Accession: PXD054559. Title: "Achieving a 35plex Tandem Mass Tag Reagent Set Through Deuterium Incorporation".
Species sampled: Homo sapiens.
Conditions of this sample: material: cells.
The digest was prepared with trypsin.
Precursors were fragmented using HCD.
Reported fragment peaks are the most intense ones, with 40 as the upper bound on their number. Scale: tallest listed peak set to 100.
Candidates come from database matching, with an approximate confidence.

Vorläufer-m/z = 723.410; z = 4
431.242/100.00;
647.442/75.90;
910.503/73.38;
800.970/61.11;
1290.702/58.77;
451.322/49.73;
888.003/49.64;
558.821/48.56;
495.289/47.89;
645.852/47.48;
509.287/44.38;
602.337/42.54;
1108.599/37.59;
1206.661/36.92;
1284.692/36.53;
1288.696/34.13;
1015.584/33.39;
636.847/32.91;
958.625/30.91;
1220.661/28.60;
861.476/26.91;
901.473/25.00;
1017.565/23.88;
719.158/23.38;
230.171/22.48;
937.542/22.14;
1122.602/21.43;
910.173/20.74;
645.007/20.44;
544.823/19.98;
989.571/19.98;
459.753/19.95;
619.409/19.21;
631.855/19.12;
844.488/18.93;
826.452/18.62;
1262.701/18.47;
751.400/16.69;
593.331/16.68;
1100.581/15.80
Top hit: (tmtpro)-RPTSN(deam)GVVSSPNSTSRPTLPVK(tmtpro), probable, 85%
Mods: a TMTpro tag on the N-terminus, deamidation on N5 and a TMTpro tag on K22; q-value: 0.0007; Source protein: SUZ RNA-binding domain-containing (SZRD1, Q7Z422); Order not fixed by the main ion series: R1-N5, P11-N12, S13-R16, P17-L19, P20-V21
Ion assignments:
b5++ 431.242
y1 451.322
b6++ 459.753
b7++ 509.287
b8++ 558.821
b9-H2O++ 593.331
b9++ 602.337
b10-H2O++ 636.847
b16+++ 645.007
b10++ 645.852
y3 647.442
precursor-NH3++++ 719.158
b12++ 751.400
y12++ 800.970
y13++ 844.488
b5 861.476
y14++ 888.003
b6-NH3 901.473
y15++ 937.542
y6 958.625
a7 989.571
y17++ 1015.584
b7 1017.565
b19++ 1122.602
y21-H2O++ 1206.661
b21++ 1220.661
a10 1262.701
b10 1290.702